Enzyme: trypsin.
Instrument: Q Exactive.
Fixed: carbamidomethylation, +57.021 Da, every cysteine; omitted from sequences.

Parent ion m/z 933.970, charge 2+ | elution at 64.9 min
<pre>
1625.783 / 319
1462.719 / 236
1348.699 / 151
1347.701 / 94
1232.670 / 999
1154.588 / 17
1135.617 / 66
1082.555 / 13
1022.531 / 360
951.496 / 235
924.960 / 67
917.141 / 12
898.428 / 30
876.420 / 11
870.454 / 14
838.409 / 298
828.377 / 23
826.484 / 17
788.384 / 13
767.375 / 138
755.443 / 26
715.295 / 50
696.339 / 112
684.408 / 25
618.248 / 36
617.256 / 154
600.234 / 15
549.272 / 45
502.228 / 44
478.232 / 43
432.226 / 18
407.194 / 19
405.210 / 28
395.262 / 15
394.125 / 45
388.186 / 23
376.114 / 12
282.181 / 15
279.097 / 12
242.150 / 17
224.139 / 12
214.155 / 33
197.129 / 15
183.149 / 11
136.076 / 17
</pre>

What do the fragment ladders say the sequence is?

Precursor m/z = 933.970, charge = 2+, neutral mass = 1865.925 Da.

y series read C-terminus first; origin at water plus a proton (19.018):
y? 407.194: +388.176 = an unassigned stretch
y? 478.232: +71.038 = A
y? 549.272: +71.040 = A
y? 696.339: +147.067 = F
y? 767.375: +71.036 = A
y? 838.409: +71.034 = A
y? 951.496: +113.087 = L/I
y? 1022.531: +71.035 = A
y? 1135.617: +113.086 = L/I
y? 1232.670: +97.053 = P
y? 1347.701: +115.031 = D
y? 1462.719: +115.018 = D
y? 1625.783: +163.064 = Y
What is left from the last y ion to MH+: 241.15 = a gap that could be L/I + Q

b-ion series, N-terminus onward, starting at 1.007 (a proton):
b2 242.150: +241.143 = a gap that could be L/I + Q
b3 405.210: +163.060 = Y

These singly charged ions give only part of the sequence: (241.143 Da)YDDPLALAAFAA(388.176 Da). I and L are not distinguished.

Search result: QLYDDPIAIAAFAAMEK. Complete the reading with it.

241.143 Da is QL, whose residues add up to 241.143.
388.176 Da is MEK, whose residues add up to 388.178.
Whole peptide: calculated 1865.923 Da, measured 1865.925.

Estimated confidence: 99%
Peak assignments:
407.194  y3
478.232  y4
549.272  y5
696.339  y6
767.375  y7
838.409  y8
951.496  y9
1022.531  y10
1135.617  y11
1232.670  y12
1347.701  y13
1462.719  y14
1625.783  y15
242.150  b2
405.210  b3
224.139  b2-H2O
388.186  b3-NH3
502.228  b4-H2O
617.256  b5-H2O
618.248  b5-NH3
715.295  b6-NH3
828.377  b7-NH3
898.428  b8-H2O
1082.555  b10-H2O
214.155  a2
924.960  p-H2O 2+
279.097  int(YD)
282.181  int(PIA)
394.125  int(YDD)
395.262  int(PIAI)
136.076  Y immonium
1348.699  y13 isotope